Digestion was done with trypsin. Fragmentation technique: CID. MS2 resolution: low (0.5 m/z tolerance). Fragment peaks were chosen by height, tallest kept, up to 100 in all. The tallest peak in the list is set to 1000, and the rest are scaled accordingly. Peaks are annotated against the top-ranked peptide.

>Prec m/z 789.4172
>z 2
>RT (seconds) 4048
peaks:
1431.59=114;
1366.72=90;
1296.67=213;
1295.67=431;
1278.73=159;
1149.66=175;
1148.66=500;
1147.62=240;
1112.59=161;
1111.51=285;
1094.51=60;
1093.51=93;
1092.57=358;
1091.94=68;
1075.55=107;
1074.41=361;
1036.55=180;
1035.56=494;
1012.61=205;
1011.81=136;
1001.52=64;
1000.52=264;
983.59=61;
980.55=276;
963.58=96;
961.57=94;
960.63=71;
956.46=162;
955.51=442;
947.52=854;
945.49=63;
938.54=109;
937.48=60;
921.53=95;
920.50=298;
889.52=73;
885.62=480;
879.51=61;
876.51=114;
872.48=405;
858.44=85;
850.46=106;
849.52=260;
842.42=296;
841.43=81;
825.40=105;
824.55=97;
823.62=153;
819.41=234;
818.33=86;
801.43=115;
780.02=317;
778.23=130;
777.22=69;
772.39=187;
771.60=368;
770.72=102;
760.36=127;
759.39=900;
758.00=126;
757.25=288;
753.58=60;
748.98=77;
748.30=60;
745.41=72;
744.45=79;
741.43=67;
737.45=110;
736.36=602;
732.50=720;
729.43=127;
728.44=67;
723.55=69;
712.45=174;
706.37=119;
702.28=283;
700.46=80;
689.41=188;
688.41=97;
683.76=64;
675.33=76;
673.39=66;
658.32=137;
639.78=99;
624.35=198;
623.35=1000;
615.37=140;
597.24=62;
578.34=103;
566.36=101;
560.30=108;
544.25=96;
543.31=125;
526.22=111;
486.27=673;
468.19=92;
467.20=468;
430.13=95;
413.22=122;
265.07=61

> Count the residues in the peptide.
Residues: 14.

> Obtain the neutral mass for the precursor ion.
The m/z less the proton mass (1.00728), all multiplied by 2, is 1576.820 Da.

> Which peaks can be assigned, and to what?
759.39 → y7
486.27 → y4
872.48 → y8
1092.57 → b10
780.02 → prec-H2O(2+)
702.28 → y6
1000.52 → y9
1147.62 → y10
819.41 → b7
689.41 → b6-NH3 or y12(2+)
1278.73 → y11
615.37 → y5
760.36 → y7 M+1
413.22 → b4-H2O
706.37 → b6
801.43 → b7-H2O
1431.59 → b13
876.51 → b8
560.30 → b5-H2O
578.34 → b5
639.78 → y11(2+)
688.41 → b6-H2O
963.58 → b9
1093.51 → b10 M+1
858.44 → b8-H2O
741.43 → y7-H2O
1001.52 → y9 M+1
945.49 → b9-H2O
597.24 → y5-H2O
983.59 → y9-NH3

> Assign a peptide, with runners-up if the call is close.
SIVMFQIGSEPLEK
Match probability: 99%
Not ruled out: none

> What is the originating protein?
M18 family aminopeptidase (SAMN02745229_02352, A0A1M5ZKM1, Butyrivibrio fibrisolvens), residues 78 to 91.